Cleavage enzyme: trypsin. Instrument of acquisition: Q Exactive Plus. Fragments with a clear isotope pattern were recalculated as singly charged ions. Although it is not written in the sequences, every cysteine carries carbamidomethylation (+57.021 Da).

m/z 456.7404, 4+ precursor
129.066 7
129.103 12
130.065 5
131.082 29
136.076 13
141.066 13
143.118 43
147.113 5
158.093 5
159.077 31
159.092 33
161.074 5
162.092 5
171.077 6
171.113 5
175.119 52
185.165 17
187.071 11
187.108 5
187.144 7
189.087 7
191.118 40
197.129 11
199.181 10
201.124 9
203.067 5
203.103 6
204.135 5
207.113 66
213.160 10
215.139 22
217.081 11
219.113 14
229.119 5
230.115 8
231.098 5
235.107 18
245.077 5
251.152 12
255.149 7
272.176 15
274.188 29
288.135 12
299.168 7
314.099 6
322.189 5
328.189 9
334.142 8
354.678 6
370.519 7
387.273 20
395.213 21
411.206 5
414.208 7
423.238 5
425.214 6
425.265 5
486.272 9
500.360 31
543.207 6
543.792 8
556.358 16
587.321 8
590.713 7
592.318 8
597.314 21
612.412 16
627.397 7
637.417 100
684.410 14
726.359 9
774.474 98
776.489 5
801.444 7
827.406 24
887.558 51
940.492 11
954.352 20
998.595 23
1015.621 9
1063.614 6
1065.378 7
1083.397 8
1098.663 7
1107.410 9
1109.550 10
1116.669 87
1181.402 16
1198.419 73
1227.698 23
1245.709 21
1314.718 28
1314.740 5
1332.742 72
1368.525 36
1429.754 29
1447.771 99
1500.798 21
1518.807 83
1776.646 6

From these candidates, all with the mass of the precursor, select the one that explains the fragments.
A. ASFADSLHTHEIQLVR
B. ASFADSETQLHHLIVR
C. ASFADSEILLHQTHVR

B.

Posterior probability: 0.99
Fragment matches:
- y1, 175.119
- y2, 274.188
- y3, 387.273
- y4, 500.360
- y5, 637.417
- y6, 774.474
- y7, 887.558
- y8, 1015.621
- y9, 1116.669
- y10, 1245.709
- y11, 1332.742
- y12, 1447.771
- y13, 1518.807
- b2, 159.077
- y1-NH3, 158.093
- y8-NH3, 998.595
- y9-H2O, 1098.663
- y10-H2O, 1227.698
- y12-H2O, 1429.754
- y13-H2O, 1500.798
- b2-H2O, 141.066
- b3-H2O, 288.135
- a2, 131.082
- IV-CO internal, 185.165
- AD internal, 187.071
- SE-CO internal, 189.087
- FA-CO internal, 191.118
- DS internal, 203.067
- ET-CO internal, 203.103
- SF-CO internal, 207.113
- IV internal, 213.160
- SE internal, 217.081
- FA internal, 219.113
- TQ internal, 230.115
- ET internal, 231.098
- SF internal, 235.107
- LH internal, 251.152
- FAD internal, 334.142